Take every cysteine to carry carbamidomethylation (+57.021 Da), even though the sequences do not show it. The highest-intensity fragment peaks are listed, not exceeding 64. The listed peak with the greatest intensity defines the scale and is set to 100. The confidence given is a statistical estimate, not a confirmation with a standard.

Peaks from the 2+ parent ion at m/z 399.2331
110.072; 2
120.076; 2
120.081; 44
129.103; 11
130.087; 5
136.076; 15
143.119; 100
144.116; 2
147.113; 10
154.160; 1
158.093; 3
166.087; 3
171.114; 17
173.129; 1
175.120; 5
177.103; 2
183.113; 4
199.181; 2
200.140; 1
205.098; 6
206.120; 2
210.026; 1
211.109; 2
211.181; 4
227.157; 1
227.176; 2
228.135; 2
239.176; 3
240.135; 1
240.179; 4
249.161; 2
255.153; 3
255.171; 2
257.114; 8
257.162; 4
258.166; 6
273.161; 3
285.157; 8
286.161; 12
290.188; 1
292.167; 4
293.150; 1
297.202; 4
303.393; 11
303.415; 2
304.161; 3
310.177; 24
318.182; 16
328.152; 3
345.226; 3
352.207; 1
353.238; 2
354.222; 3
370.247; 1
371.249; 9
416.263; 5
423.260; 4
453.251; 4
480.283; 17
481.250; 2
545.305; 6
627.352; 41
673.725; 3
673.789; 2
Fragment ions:
147.113	y1
310.177	y2
423.260	y3
480.283	y4
627.352	y5
171.114	b2
318.182	b3
129.103	y1-H2O
130.087	y1-NH3
292.167	y2-H2O
293.150	y2-NH3
143.119	a2
290.188	a3
177.103	FG-CO internal
205.098	FG internal
481.250	FGLY internal
120.081	imm(F)
136.076	imm(Y)
Possible sequences:
1. GIFGLYK (prob. 50%)
2. GLFGLYK (prob. 50%)
I/L variants: identical fragment masses.

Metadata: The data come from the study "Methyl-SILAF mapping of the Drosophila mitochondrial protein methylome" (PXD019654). Biological source: Drosophila melanogaster. The peptides come from proteins digested with trypsin. The fragments were produced by HCD.